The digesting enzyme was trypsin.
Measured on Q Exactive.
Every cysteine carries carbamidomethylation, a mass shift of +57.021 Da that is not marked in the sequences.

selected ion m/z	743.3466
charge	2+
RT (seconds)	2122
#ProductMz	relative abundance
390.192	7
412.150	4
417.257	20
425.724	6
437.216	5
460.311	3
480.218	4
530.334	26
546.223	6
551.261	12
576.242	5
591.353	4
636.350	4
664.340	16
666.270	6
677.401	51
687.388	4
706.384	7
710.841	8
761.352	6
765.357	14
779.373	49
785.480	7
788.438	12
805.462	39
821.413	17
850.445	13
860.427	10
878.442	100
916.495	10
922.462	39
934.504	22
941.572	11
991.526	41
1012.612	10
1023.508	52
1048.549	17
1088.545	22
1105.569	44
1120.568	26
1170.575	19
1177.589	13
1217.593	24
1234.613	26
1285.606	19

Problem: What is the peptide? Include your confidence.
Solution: EADFTTDDMILSK (99%)

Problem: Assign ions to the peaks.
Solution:
y4: 460.311
y5 +M: 591.353
y6 +D: 706.384
y7 +D: 821.413
y8 +T: 922.462
y9 +T: 1023.508
y10 +F: 1170.575
y11 +D: 1285.606
b5-18: 546.223

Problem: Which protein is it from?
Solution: Chloroplast stem-loop binding protein of 41 kDa b, chloroplastic (CSP41B, Q9SA52), residues 361 to 373 (shared; other genes: 1).